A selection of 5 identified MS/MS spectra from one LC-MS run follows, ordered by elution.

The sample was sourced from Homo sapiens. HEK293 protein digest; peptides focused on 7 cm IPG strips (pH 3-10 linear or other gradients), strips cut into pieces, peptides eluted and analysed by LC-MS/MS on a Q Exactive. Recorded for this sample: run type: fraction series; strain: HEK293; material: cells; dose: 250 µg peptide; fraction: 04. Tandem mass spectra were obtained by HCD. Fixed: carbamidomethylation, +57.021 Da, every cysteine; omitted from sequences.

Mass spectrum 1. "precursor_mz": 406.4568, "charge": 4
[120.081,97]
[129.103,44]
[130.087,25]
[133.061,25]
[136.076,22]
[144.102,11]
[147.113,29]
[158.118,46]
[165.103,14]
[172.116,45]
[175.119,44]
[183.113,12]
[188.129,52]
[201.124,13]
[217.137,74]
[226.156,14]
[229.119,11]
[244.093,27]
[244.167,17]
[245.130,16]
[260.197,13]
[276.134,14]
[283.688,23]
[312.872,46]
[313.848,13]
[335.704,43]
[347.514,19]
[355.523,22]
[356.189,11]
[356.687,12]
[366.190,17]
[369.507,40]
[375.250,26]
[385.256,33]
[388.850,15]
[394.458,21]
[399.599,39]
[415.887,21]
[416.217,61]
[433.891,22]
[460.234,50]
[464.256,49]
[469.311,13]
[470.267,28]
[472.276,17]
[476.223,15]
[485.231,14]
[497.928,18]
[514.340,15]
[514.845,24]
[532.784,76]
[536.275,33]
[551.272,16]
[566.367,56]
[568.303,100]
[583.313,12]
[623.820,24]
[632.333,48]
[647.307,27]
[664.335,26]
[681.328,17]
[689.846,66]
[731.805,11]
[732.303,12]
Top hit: MIDQAHQEERPIR - confident
Ion assignments:
[120.081,97] [unknown]
[129.103,44] [unknown]
[130.087,25] [unknown]
[133.061,25] [unknown]
[136.076,22] [unknown]
[144.102,11] [unknown]
[147.113,29] [unknown]
[158.118,46] [unknown]
[165.103,14] [unknown]
[172.116,45] [unknown]
[175.119,44] [y1]
[183.113,12] [unknown]
[188.129,52] [unknown]
[201.124,13] [unknown]
[217.137,74] [a2]
[226.156,14] [unknown]
[229.119,11] [unknown]
[244.093,27] [unknown]
[244.167,17] [unknown]
[245.130,16] [b2]
[260.197,13] [unknown]
[276.134,14] [unknown]
[283.688,23] [unknown]
[312.872,46] [unknown]
[313.848,13] [unknown]
[335.704,43] [y5++]
[347.514,19] [unknown]
[355.523,22] [y8+++]
[356.189,11] [unknown]
[356.687,12] [unknown]
[366.190,17] [unknown]
[369.507,40] [unknown]
[375.250,26] [unknown]
[385.256,33] [y3]
[388.850,15] [unknown]
[394.458,21] [unknown]
[399.599,39] [unknown]
[415.887,21] [unknown]
[416.217,61] [unknown]
[433.891,22] [unknown]
[460.234,50] [y11+++]
[464.256,49] [y7++]
[469.311,13] [unknown]
[470.267,28] [unknown]
[472.276,17] [unknown]
[476.223,15] [unknown]
[485.231,14] [unknown]
[497.928,18] [y12+++]
[514.340,15] [unknown]
[514.845,24] [unknown]
[532.784,76] [y8++]
[536.275,33] [unknown]
[551.272,16] [unknown]
[566.367,56] [unknown]
[568.303,100] [y9++]
[583.313,12] [unknown]
[623.820,24] [y10-NH3++]
[632.333,48] [y10++]
[647.307,27] [unknown]
[664.335,26] [unknown]
[681.328,17] [y11-NH3++]
[689.846,66] [y11++]
[731.805,11] [unknown]
[732.303,12] [unknown]

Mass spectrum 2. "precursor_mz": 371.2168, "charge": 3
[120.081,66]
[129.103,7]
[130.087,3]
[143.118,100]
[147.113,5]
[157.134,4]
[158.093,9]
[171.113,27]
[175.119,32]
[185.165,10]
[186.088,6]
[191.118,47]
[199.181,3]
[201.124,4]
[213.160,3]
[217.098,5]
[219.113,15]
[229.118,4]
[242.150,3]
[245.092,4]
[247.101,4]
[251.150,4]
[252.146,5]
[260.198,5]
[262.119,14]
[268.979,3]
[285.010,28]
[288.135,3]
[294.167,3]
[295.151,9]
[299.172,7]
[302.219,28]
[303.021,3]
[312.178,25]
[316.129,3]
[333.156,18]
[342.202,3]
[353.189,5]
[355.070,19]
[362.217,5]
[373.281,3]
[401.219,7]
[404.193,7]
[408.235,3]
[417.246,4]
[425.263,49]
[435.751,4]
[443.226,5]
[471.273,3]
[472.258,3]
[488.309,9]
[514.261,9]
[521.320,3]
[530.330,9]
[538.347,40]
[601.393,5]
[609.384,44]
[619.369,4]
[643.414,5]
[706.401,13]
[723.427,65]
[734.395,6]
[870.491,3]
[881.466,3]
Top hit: GLAFNALIHR - confident
Ion assignments:
[120.081,66] [F immonium]
[129.103,7] [unknown]
[130.087,3] [unknown]
[143.118,100] [a2]
[147.113,5] [unknown]
[157.134,4] [unknown]
[158.093,9] [y1-NH3]
[171.113,27] [b2]
[175.119,32] [y1]
[185.165,10] [unknown]
[186.088,6] [internal NA]
[191.118,47] [internal AF-CO]
[199.181,3] [unknown]
[201.124,4] [unknown]
[213.160,3] [unknown]
[217.098,5] [unknown]
[219.113,15] [internal AF]
[229.118,4] [unknown]
[242.150,3] [b3]
[245.092,4] [unknown]
[247.101,4] [unknown]
[251.150,4] [internal IH]
[252.146,5] [unknown]
[260.198,5] [unknown]
[262.119,14] [internal FN]
[268.979,3] [unknown]
[285.010,28] [unknown]
[288.135,3] [unknown]
[294.167,3] [y2-H2O]
[295.151,9] [y2-NH3]
[299.172,7] [internal NAL]
[302.219,28] [unknown]
[303.021,3] [unknown]
[312.178,25] [y2]
[316.129,3] [unknown]
[333.156,18] [internal AFN]
[342.202,3] [unknown]
[353.189,5] [unknown]
[355.070,19] [unknown]
[362.217,5] [y6++]
[373.281,3] [unknown]
[401.219,7] [unknown]
[404.193,7] [internal AFNA]
[408.235,3] [y3-NH3]
[417.246,4] [unknown]
[425.263,49] [y3]
[435.751,4] [y7++]
[443.226,5] [unknown]
[471.273,3] [y8++]
[472.258,3] [unknown]
[488.309,9] [unknown]
[514.261,9] [unknown]
[521.320,3] [y4-NH3]
[530.330,9] [unknown]
[538.347,40] [y4]
[601.393,5] [unknown]
[609.384,44] [y5]
[619.369,4] [unknown]
[643.414,5] [unknown]
[706.401,13] [y6-NH3]
[723.427,65] [y6]
[734.395,6] [unknown]
[870.491,3] [y7]
[881.466,3] [unknown]

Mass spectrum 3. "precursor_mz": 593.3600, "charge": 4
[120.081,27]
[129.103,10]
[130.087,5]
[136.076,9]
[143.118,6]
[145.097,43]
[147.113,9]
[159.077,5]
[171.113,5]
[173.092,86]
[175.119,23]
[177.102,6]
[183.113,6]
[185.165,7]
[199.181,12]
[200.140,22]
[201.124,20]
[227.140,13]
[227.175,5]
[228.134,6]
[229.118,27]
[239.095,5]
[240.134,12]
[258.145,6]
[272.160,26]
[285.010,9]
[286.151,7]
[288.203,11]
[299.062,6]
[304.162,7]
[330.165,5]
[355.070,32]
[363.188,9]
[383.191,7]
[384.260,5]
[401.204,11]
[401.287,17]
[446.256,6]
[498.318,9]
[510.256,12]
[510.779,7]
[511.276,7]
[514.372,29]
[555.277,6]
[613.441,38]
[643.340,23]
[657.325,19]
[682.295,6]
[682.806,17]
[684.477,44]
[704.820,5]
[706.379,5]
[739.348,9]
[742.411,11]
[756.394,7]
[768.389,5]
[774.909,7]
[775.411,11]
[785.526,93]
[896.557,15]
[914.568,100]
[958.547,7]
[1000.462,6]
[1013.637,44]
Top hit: [Carbamyl]-PLAVKLQTYKTAVETAVLLLR - probable
Ion assignments:
[120.081,27] [unknown]
[129.103,10] [unknown]
[130.087,5] [unknown]
[136.076,9] [Y immonium]
[143.118,6] [internal AV-CO]
[145.097,43] [internal TA-CO]
[147.113,9] [unknown]
[159.077,5] [unknown]
[171.113,5] [internal AV]
[173.092,86] [internal TA]
[175.119,23] [y1]
[177.102,6] [unknown]
[183.113,6] [unknown]
[185.165,7] [unknown]
[199.181,12] [internal LL-CO]
[200.140,22] [unknown]
[201.124,20] [internal VE-CO]
[227.140,13] [unknown]
[227.175,5] [internal LL]
[228.134,6] [unknown]
[229.118,27] [internal VE]
[239.095,5] [unknown]
[240.134,12] [unknown]
[258.145,6] [unknown]
[272.160,26] [internal TAV]
[285.010,9] [unknown]
[286.151,7] [unknown]
[288.203,11] [y2]
[299.062,6] [unknown]
[304.162,7] [unknown]
[330.165,5] [internal VET]
[355.070,32] [unknown]
[363.188,9] [unknown]
[383.191,7] [unknown]
[384.260,5] [y3-NH3]
[401.204,11] [internal TAVE]
[401.287,17] [y3]
[446.256,6] [unknown]
[498.318,9] [y9-H2O++]
[510.256,12] [unknown]
[510.779,7] [unknown]
[511.276,7] [unknown]
[514.372,29] [y4]
[555.277,6] [unknown]
[613.441,38] [y5]
[643.340,23] [unknown]
[657.325,19] [unknown]
[682.295,6] [unknown]
[682.806,17] [unknown]
[684.477,44] [y6]
[704.820,5] [unknown]
[706.379,5] [unknown]
[739.348,9] [unknown]
[742.411,11] [unknown]
[756.394,7] [unknown]
[768.389,5] [unknown]
[774.909,7] [unknown]
[775.411,11] [unknown]
[785.526,93] [y7]
[896.557,15] [y8-H2O]
[914.568,100] [y8]
[958.547,7] [unknown]
[1000.462,6] [unknown]
[1013.637,44] [y9]

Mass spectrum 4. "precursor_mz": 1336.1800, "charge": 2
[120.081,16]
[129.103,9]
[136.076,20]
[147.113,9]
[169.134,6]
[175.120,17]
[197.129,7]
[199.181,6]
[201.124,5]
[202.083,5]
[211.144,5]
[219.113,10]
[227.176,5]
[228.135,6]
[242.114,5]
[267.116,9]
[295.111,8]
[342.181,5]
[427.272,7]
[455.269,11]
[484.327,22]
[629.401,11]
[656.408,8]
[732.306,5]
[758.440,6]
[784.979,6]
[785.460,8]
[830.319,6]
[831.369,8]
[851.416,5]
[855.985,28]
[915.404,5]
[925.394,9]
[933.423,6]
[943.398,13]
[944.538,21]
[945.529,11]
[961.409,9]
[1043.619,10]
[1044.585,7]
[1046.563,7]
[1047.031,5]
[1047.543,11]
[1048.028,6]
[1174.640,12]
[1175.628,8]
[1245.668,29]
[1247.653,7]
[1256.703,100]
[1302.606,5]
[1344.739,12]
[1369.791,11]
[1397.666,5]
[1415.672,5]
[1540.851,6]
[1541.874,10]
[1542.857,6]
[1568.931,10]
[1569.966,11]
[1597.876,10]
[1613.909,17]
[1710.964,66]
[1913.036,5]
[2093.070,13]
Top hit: [Acetyl]-TLCSLPSCPPFIPLNFEATPIVR - probable
Ion assignments:
[120.081,16] [F immonium]
[129.103,9] [unknown]
[136.076,20] [unknown]
[147.113,9] [unknown]
[169.134,6] [unknown]
[175.120,17] [y1]
[197.129,7] [unknown]
[199.181,6] [unknown]
[201.124,5] [internal SL]
[202.083,5] [unknown]
[211.144,5] [internal LP]
[219.113,10] [unknown]
[227.176,5] [unknown]
[228.135,6] [internal LN]
[242.114,5] [unknown]
[267.116,9] [unknown]
[295.111,8] [unknown]
[342.181,5] [internal PPF]
[427.272,7] [unknown]
[455.269,11] [internal PPFI]
[484.327,22] [y4]
[629.401,11] [unknown]
[656.408,8] [y6]
[732.306,5] [unknown]
[758.440,6] [unknown]
[784.979,6] [unknown]
[785.460,8] [y7]
[830.319,6] [unknown]
[831.369,8] [unknown]
[851.416,5] [unknown]
[855.985,28] [y15++]
[915.404,5] [unknown]
[925.394,9] [unknown]
[933.423,6] [a8]
[943.398,13] [b8-H2O]
[944.538,21] [unknown]
[945.529,11] [unknown]
[961.409,9] [b8]
[1043.619,10] [unknown]
[1044.585,7] [unknown]
[1046.563,7] [y9]
[1047.031,5] [unknown]
[1047.543,11] [unknown]
[1048.028,6] [unknown]
[1174.640,12] [unknown]
[1175.628,8] [unknown]
[1245.668,29] [unknown]
[1247.653,7] [unknown]
[1256.703,100] [y11]
[1302.606,5] [unknown]
[1344.739,12] [unknown]
[1369.791,11] [y12]
[1397.666,5] [b12-H2O]
[1415.672,5] [b12]
[1540.851,6] [unknown]
[1541.874,10] [unknown]
[1542.857,6] [unknown]
[1568.931,10] [unknown]
[1569.966,11] [unknown]
[1597.876,10] [unknown]
[1613.909,17] [y14]
[1710.964,66] [y15]
[1913.036,5] [unknown]
[2093.070,13] [unknown]

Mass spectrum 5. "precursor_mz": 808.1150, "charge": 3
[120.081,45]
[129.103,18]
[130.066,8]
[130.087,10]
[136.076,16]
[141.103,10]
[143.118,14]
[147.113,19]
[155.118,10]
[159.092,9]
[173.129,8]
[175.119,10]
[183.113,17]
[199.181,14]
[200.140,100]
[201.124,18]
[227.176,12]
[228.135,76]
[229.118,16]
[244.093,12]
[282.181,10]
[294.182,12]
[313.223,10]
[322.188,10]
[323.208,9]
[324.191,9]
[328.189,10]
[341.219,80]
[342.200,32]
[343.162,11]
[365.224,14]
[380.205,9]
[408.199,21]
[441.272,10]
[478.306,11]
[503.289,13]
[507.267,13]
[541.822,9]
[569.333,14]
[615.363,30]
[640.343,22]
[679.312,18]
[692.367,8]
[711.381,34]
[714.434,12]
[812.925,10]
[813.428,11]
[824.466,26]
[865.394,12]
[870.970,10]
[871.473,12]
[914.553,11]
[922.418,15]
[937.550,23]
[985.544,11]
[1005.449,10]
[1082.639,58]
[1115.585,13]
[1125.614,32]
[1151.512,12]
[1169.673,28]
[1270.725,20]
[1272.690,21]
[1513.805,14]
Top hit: NLLLDIVQDQTSPASLVHLAFK - confident
Ion assignments:
[120.081,45] [F immonium]
[129.103,18] [y1-H2O]
[130.066,8] [unknown]
[130.087,10] [y1-NH3]
[136.076,16] [unknown]
[141.103,10] [unknown]
[143.118,14] [unknown]
[147.113,19] [y1]
[155.118,10] [unknown]
[159.092,9] [unknown]
[173.129,8] [internal SL-CO]
[175.119,10] [unknown]
[183.113,17] [y3++]
[199.181,14] [internal LL-CO]
[200.140,100] [a2]
[201.124,18] [internal SL]
[227.176,12] [internal LL]
[228.135,76] [b2]
[229.118,16] [internal LD]
[244.093,12] [internal QD]
[282.181,10] [unknown]
[294.182,12] [y2]
[313.223,10] [a3]
[322.188,10] [internal HLA]
[323.208,9] [b3-H2O]
[324.191,9] [b3-NH3]
[328.189,10] [internal DIV]
[341.219,80] [b3]
[342.200,32] [unknown]
[343.162,11] [internal VQD]
[365.224,14] [unknown]
[380.205,9] [unknown]
[408.199,21] [unknown]
[441.272,10] [internal LDIV]
[478.306,11] [y4]
[503.289,13] [unknown]
[507.267,13] [unknown]
[541.822,9] [y10++]
[569.333,14] [b5]
[615.363,30] [y5]
[640.343,22] [unknown]
[679.312,18] [unknown]
[692.367,8] [unknown]
[711.381,34] [unknown]
[714.434,12] [y6]
[812.925,10] [y15-NH3++]
[813.428,11] [y15-NH3++ M+1]
[824.466,26] [unknown]
[865.394,12] [unknown]
[870.970,10] [y16++]
[871.473,12] [y16++ M+1]
[914.553,11] [y8]
[922.418,15] [unknown]
[937.550,23] [unknown]
[985.544,11] [unknown]
[1005.449,10] [unknown]
[1082.639,58] [y10]
[1115.585,13] [unknown]
[1125.614,32] [unknown]
[1151.512,12] [unknown]
[1169.673,28] [y11]
[1270.725,20] [y12]
[1272.690,21] [unknown]
[1513.805,14] [y14]